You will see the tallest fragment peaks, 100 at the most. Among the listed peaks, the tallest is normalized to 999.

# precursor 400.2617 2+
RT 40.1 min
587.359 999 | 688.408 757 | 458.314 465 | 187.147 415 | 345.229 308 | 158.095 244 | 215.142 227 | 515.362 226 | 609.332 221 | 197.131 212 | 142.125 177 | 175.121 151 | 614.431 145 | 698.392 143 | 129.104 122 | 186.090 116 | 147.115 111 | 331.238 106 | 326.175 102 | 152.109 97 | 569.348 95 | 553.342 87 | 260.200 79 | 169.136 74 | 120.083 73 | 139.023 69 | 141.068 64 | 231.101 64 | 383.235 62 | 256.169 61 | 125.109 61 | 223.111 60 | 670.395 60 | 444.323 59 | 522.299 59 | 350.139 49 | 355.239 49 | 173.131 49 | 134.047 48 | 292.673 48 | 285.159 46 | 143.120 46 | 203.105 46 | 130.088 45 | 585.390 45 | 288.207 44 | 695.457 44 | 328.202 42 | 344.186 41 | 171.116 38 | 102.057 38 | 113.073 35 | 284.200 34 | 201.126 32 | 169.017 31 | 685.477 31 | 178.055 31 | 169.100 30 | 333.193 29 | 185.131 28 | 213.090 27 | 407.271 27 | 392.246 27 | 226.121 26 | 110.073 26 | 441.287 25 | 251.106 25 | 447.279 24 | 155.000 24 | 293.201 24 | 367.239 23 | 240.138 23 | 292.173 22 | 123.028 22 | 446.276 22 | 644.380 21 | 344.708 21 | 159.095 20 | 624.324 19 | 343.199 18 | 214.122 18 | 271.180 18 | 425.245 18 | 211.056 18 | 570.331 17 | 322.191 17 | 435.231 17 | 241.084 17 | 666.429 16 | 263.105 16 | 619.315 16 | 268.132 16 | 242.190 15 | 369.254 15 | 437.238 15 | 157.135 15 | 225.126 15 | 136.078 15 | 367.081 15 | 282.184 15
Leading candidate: NAVAIALK
Posterior probability: 0.99
Calculated monoisotopic mass: 798.4963 Da
Bond coverage: 6 of 7
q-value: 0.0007
Source protein: Nucleotide-binding protein RAK27_17345 (RAK27_17345, A0AAW9KE67)
Protein positions: 20-27
Observed mass: 798.509 Da
Peak identities: 129.104 y1-H2O; 130.088 y1-NH3; 147.115 y1; 158.095 a2; 186.090 b2; 242.190 y2-H2O; 260.200 y2; 268.132 b3-NH3; 285.159 b3; 331.238 y3; 444.323 y4; 515.362 y5; 614.431 y6

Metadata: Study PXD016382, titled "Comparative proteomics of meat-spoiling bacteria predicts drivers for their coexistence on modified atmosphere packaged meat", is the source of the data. The sample: material: bacterial cells; medium: meat simulation medium; time: exponential growth phase. The sample was digested using trypsin. Run on Q Exactive HF-X, fragmented with HCD.